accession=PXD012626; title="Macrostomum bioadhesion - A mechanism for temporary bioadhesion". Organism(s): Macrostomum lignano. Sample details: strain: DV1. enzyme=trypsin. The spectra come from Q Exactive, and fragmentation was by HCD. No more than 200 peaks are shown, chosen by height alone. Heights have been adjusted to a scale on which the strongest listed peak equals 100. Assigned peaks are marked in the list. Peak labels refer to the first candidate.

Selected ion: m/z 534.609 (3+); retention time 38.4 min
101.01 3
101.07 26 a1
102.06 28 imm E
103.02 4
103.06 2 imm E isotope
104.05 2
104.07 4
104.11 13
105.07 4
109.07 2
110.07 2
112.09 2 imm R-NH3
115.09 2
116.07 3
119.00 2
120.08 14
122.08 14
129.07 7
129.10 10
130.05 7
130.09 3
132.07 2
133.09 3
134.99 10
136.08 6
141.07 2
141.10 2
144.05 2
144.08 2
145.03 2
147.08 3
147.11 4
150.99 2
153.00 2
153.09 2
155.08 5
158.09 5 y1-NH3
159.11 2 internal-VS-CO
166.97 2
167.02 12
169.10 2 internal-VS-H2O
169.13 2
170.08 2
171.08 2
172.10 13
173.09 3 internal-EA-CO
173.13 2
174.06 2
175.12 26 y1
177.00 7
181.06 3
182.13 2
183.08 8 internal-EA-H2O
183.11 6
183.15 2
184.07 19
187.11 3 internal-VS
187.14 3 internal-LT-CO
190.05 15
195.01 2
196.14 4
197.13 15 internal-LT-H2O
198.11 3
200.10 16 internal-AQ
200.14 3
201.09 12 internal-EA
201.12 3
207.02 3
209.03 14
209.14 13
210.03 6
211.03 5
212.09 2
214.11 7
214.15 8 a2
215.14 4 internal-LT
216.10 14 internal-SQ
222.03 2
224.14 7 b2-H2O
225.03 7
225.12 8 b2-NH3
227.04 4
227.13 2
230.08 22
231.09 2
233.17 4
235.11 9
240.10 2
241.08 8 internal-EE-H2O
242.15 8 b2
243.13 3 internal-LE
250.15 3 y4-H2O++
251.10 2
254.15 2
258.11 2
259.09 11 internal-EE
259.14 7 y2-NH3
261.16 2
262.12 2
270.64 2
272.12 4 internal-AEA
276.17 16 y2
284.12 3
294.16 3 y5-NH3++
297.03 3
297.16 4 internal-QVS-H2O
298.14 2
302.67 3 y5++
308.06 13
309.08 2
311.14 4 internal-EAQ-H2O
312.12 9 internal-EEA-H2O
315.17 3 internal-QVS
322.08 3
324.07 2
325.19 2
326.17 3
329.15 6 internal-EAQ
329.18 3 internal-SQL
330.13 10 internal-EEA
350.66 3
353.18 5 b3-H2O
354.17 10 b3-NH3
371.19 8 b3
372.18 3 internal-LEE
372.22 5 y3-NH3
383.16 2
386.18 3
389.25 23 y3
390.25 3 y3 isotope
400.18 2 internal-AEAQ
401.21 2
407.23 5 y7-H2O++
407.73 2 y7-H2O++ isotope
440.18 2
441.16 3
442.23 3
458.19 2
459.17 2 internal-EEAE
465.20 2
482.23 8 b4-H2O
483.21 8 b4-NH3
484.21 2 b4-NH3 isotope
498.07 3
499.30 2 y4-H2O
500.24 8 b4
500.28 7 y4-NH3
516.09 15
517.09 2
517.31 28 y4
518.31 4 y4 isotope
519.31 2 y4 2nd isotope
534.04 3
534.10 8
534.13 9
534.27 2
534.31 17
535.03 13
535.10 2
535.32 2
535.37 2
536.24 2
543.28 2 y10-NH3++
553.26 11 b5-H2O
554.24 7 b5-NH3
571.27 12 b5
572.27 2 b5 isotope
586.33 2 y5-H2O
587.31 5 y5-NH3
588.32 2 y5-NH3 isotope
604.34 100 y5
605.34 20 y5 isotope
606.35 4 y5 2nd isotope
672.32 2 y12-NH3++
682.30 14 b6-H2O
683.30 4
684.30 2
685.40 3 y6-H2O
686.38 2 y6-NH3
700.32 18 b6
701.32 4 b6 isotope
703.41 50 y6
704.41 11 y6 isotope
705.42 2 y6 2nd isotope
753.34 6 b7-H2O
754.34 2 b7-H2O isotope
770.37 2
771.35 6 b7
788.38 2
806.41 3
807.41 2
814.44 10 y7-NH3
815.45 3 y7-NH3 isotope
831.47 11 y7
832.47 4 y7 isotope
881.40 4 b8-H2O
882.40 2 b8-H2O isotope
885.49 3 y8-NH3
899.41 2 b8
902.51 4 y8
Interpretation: QLEEAEAQVSQLTR (confident, 99%)
Monoisotopic mass: 1600.8057 Da
Measured neutral mass: 1600.805 Da
Stretches of unproven order: Q1-L2